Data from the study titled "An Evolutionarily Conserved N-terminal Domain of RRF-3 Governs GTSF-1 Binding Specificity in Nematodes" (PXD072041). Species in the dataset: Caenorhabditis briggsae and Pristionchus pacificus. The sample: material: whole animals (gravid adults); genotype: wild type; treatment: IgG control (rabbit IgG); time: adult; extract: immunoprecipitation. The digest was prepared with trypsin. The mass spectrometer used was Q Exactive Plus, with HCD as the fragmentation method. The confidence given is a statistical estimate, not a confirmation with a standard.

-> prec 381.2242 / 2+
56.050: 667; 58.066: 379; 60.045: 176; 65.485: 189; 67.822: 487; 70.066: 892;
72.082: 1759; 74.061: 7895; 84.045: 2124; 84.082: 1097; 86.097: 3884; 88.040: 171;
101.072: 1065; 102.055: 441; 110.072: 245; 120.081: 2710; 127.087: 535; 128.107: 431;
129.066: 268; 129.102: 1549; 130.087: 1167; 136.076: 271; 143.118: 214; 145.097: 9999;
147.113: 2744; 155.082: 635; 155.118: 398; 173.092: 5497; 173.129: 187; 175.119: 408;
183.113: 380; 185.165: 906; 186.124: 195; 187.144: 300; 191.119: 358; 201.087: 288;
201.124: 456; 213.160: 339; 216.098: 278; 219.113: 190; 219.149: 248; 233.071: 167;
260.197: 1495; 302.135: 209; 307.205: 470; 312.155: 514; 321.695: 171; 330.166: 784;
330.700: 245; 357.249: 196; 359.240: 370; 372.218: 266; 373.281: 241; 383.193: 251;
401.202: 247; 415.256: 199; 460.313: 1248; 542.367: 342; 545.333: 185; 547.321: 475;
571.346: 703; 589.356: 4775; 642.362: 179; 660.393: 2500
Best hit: TAESLIK
Confidence: near certain, 99%
PTMs: none | Elemental formula: C33H60N8O12 | Calculated monoisotopic mass: 760.4331 Da | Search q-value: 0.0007 | Precursor neutral mass: 760.434 Da
Peak identities:
| m/z | ion |
|---|---|
| 147.11 | y1 |
| 260.20 | y2 |
| 373.28 | y3 |
| 460.31 | y4 |
| 589.36 | y5 |
| 660.39 | y6 |
| 330.70 | y6++ |
| 173.09 | b2 |
| 302.14 | b3 |
| 129.10 | y1-H2O |
| 130.09 | y1-NH3 |
| 571.35 | y5-H2O |
| 321.70 | y6-H2O++ |
| 155.08 | b2-H2O |
| 74.06 | a1 |
| 145.10 | a2 |
| 372.22 | parent-H2O++ |
| 173.13 | internal-SL-CO |
| 183.11 | internal-SL-H2O |
| 201.09 | internal-AE |
| 201.12 | internal-SL |
| 312.16 | internal-ESL-H2O |
| 330.17 | internal-ESL |
| 401.20 | internal-AESL |
| 60.05 | immonium S |
| 84.05 | immonium E-H2O |
| 84.08 | immonium K-NH3 |
| 86.10 | immonium L/I |
| 102.06 | immonium E |